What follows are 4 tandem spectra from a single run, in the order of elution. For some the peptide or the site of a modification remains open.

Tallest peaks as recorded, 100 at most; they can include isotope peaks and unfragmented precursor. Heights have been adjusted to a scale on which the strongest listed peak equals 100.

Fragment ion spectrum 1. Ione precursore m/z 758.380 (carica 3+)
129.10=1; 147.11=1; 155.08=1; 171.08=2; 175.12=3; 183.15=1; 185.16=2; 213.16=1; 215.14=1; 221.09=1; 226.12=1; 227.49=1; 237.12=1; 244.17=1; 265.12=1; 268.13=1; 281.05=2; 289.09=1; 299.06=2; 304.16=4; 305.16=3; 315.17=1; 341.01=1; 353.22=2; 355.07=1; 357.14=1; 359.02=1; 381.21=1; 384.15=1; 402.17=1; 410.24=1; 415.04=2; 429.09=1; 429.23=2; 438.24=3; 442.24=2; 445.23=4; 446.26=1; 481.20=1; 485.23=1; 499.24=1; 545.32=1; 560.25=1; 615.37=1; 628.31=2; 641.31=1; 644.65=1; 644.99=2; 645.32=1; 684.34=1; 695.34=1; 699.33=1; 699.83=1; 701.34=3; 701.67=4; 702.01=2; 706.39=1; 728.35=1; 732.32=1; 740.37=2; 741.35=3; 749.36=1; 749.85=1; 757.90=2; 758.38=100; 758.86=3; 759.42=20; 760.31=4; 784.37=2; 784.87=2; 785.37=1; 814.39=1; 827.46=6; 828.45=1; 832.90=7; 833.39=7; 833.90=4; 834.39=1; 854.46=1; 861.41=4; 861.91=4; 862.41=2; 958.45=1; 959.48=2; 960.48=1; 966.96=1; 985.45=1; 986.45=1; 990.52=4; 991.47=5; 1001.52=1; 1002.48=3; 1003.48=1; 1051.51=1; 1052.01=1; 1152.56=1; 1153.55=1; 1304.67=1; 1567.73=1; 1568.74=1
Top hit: unknown

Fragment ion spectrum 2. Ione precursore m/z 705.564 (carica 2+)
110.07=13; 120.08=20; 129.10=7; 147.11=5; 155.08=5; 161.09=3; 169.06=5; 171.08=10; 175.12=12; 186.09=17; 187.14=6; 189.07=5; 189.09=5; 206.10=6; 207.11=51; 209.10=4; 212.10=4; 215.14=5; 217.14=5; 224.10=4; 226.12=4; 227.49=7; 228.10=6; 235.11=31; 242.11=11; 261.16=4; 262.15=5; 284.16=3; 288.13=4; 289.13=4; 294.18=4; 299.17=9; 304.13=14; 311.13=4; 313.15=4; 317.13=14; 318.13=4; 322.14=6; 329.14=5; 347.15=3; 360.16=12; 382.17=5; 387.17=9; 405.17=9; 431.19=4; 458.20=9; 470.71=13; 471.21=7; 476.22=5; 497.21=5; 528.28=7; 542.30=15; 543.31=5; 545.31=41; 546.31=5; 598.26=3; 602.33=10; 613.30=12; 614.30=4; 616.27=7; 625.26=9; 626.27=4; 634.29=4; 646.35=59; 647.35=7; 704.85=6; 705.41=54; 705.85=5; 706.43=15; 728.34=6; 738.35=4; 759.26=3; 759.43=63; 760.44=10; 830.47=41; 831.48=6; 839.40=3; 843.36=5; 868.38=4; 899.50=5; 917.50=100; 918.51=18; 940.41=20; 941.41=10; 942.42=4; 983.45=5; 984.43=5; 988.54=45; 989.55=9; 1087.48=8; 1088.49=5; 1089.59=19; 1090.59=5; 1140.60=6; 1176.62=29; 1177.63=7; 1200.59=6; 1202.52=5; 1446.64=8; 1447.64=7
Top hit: no peptide assigned
A peptide near this m/z would explain some peaks: MGQAGSTISNSHAQPFDFPDDHQNSK [z=4] - y1 = 147.11, b2 = 189.07, b3 = 317.13, y5 = 613.30, y7 = 843.36, y8 = 940.41, y9 = 1087.48, y12 = 1446.64

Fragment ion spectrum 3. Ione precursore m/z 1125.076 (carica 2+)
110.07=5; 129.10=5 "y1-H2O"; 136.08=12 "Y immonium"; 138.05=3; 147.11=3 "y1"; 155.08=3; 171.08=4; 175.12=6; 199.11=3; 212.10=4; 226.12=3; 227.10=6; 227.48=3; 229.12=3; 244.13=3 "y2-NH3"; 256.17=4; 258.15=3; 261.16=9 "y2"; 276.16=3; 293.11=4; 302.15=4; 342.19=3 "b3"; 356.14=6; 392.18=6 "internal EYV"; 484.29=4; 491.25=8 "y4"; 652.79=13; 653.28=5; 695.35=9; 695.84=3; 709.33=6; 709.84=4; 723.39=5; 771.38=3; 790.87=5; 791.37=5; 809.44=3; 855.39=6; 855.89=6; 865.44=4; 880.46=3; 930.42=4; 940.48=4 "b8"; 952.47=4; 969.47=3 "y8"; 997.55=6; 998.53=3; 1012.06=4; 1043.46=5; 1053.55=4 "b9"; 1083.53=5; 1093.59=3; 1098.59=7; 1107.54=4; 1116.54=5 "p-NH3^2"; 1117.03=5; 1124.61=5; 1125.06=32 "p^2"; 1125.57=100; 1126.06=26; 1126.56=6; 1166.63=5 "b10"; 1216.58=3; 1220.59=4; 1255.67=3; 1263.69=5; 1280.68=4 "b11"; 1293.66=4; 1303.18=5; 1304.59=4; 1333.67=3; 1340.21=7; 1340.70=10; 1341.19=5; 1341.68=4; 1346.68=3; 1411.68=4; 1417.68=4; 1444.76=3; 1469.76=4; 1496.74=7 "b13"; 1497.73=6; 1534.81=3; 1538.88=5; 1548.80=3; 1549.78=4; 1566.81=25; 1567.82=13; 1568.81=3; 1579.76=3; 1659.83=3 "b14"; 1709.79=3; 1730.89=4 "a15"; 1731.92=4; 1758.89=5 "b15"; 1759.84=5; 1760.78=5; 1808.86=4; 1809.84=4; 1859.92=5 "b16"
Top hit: GQRPSVWELLNSEYVTENK
Probability: 0.90
Could also be: none in contention

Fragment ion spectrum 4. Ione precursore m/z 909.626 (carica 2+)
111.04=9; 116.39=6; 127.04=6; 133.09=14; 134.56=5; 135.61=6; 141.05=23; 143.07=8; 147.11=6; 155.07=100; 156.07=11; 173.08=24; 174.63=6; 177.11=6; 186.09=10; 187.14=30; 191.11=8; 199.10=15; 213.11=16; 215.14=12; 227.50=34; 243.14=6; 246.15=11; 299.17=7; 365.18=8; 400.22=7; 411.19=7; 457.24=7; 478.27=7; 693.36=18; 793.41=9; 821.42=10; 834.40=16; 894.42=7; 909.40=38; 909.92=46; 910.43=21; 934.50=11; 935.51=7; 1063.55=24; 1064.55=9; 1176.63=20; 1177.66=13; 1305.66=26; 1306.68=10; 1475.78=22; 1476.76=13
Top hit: no peptide assigned
A peptide near this m/z would explain some peaks: TLQGLEIELQSQLSMK [z=2] - y1 = 147.11, b2 = 215.14, b4 = 400.22, y4 = 478.27, y6 = 693.36, y7 = 821.42, y8 = 934.50, y9 = 1063.55, y10 = 1176.63, y13 = 1475.78

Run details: The sample was sourced from Bos taurus. Sample conditions: strain: Holstein; material: rumen epithelium. Enzymatic digestion was performed using trypsin. The mass spectrometer used was Q Exactive HF, with HCD as the fragmentation method.